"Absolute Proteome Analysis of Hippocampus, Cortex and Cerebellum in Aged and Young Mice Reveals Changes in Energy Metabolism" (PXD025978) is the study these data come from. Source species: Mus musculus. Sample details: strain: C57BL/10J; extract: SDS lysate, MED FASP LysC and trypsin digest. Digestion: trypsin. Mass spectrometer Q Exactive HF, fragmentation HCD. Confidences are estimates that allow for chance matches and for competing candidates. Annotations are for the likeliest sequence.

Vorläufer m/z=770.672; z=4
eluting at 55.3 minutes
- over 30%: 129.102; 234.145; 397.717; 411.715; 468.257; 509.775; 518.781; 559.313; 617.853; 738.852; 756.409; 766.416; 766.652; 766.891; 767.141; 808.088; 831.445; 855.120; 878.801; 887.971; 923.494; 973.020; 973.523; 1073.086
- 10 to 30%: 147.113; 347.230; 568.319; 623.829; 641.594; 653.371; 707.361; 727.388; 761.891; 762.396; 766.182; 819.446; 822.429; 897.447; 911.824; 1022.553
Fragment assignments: 147.11 [y1] | 234.15 [y2] | 347.23 [y3] | 819.45 [y16++] | 887.97 [y17++] | 923.49 [y18++] | 973.02 [y19++] | 1022.55 [y20++] | 1073.09 [y21++] | 822.43 [b7] | 411.72 [b7++] | 468.26 [b8++] | 518.78 [b9++] | 568.32 [b10++] | 617.85 [b11++] | 653.37 [b12++] | 831.45 [b23+++] | 855.12 [b24+++] | 878.80 [b25+++] | 911.82 [b26+++] | 129.10 [y1-H2O] | 509.78 [b9-H2O++] | 559.31 [b10-H2O++] | 756.41 [b14-H2O++] | 766.18 [precursor-H2O++++] | 766.42 [precursor-NH3++++] | 973.52 [y19++ iso1]
Match: IERQGTHITVVAHSRPVGHCLEAAAVLSK (0.90)
Calculated monoisotopic mass: 3078.6509 Da
Protein's organism: Mus musculus
Precursor neutral mass: 3078.659 Da
Stretches of unproven order: I1-H7, S14-A23